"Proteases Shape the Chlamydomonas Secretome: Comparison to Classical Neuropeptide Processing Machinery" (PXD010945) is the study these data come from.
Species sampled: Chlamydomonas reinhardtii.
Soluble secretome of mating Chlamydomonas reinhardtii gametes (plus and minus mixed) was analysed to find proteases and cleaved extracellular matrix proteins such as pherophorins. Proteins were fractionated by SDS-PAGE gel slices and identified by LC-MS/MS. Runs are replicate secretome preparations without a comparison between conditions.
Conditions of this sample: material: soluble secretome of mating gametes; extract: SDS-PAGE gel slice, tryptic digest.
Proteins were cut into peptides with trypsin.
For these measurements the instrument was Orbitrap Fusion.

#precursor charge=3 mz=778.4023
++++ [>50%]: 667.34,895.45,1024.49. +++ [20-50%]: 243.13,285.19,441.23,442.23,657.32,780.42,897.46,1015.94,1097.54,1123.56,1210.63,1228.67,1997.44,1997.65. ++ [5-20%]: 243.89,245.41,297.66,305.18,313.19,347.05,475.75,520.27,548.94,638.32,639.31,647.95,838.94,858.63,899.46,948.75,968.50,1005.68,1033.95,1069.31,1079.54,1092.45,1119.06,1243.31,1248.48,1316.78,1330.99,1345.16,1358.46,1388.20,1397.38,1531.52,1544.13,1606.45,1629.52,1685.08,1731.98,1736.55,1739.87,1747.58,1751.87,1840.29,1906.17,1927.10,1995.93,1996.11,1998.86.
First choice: AGAIESQPTLELVEDLFNTSAK, 0.99
PTMs: none; Elemental formula: C102H165N25O37; Monoisotopic mass: 2332.1798 Da; Error: +2.2 ppm; Explained intensity: 43%; Species: Chlamydomonas reinhardtii; Precursor neutral mass: 2332.185 Da; Stretches of unproven order: A1-I4, S6-Q7, P8-L10, N18-T19, S20-K22
Peak annotations:
  285.19 a4
  305.18 y3
  313.19 b4
  441.23 int(PTLE)
  442.23 b5
  520.27 y5
  639.31 b7-H2O
  657.32 b7
  667.34 y6
  780.42 y7
  838.94 y15^2+
  895.45 y8
  968.50 b10
  1024.49 y9
  1079.54 b11-H2O
  1097.54 b11
  1123.56 y10
  1210.63 b12